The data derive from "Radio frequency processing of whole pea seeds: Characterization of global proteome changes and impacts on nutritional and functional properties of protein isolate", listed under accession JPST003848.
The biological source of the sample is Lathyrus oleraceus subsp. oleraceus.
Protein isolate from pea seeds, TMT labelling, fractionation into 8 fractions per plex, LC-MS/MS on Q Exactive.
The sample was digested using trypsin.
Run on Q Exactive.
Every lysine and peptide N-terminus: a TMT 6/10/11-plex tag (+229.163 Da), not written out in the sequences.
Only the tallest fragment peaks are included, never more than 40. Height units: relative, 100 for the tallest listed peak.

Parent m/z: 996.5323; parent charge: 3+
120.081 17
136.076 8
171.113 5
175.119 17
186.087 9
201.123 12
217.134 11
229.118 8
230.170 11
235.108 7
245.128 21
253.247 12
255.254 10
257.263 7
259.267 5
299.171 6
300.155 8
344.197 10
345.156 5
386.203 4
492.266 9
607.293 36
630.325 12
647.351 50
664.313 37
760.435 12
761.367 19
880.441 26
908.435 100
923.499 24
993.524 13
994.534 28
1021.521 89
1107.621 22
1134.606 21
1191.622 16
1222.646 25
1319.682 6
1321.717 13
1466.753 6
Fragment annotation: 120.081 immonium F | 136.076 immonium Y | 171.113 internal-LG | 175.119 y1 | 186.087 internal-GQ | 201.123 internal-SL | 217.134 internal-PF-CO | 229.118 internal-DI | 230.170 cleaved tag | 235.108 internal-FS | 245.128 internal-PF | 299.171 internal-LGQ | 300.155 internal-DIA | 344.197 internal-PFV | 386.203 y3-NH3 | 492.266 b2 | 607.293 b3 | 630.325 y5-NH3 | 647.351 y5 | 664.313 b4 | 760.435 y6 | 761.367 b5 | 880.441 a6 | 908.435 b6 | 923.499 y7 | 993.524 a7 | 994.534 y8 | 1021.521 b7 | 1107.621 y9 | 1134.606 b8 | 1191.622 b9 | 1222.646 y10 | 1319.682 b10 | 1321.717 y11 | 1466.753 b11
Assignment: FDDGPFLLGQFSLVDIAYIPFVER (prob. 0.99)
Elemental formula: C141[13C]4H212N29[15N]O38
Theoretical neutral mass: 2986.5683 Da
Precursor mass error: +2.3 ppm
Bond coverage: 18 of 23
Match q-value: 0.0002
Source protein: glutathione transferase (KIW84_061882, A0A9D4W5S9)
Order not fixed by the main ion series: F1-D2, S12-L13, P20-E23